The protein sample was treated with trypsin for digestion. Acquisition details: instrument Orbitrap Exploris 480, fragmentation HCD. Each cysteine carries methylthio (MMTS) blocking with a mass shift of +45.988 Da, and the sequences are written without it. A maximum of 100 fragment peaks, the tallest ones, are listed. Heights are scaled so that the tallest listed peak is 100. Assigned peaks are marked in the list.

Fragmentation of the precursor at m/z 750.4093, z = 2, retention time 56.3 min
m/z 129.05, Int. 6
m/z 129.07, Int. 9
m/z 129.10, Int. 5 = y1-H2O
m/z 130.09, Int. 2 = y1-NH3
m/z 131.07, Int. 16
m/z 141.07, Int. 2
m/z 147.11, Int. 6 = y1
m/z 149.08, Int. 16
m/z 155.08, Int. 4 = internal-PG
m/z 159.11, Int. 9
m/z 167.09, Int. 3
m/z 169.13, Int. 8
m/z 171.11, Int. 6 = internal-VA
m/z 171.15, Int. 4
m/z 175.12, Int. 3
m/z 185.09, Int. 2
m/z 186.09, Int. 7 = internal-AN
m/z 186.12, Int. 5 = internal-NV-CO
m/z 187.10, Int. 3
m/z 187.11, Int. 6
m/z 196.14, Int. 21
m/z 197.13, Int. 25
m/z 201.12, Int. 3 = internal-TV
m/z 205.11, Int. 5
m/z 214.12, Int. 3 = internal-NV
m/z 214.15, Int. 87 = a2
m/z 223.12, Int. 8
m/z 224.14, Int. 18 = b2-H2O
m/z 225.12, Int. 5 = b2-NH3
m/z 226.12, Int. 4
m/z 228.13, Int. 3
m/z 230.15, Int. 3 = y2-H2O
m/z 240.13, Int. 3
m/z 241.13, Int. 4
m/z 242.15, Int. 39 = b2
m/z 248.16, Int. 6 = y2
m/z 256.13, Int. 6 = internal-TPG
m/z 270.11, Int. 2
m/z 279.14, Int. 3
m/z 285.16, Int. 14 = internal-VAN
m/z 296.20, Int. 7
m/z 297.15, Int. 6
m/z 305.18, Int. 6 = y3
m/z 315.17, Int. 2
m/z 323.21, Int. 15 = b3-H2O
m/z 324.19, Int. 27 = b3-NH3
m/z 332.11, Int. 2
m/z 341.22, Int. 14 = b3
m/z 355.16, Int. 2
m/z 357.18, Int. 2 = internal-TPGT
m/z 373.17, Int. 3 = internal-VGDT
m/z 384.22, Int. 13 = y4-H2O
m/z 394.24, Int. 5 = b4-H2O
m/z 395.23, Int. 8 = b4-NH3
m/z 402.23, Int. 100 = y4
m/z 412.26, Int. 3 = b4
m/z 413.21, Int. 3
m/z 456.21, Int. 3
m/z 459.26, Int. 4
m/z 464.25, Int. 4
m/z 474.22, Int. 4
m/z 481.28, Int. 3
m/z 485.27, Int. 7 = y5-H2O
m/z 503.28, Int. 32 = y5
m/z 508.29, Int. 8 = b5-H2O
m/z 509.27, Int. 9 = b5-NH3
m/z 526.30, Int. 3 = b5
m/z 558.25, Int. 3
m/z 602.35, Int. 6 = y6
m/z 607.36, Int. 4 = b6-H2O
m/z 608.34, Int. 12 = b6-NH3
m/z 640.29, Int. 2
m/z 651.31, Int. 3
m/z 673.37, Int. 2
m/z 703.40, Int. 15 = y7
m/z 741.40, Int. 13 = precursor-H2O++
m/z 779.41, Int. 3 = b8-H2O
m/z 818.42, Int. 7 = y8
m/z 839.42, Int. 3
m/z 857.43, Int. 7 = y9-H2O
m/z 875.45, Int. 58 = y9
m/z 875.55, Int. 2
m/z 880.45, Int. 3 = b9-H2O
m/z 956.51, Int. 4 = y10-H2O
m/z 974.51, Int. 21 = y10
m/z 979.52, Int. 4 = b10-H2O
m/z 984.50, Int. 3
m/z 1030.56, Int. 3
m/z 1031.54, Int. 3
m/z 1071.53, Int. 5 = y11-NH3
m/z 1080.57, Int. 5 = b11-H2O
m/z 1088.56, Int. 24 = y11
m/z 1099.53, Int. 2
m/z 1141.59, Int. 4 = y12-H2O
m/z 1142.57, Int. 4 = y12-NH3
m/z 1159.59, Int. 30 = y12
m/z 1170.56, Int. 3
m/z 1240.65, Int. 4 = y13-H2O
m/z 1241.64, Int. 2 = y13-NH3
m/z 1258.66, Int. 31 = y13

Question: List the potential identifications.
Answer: QIVANVGDTVTPGTK
Chance of being right: 0.90

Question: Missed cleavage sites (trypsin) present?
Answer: The peptide contains none.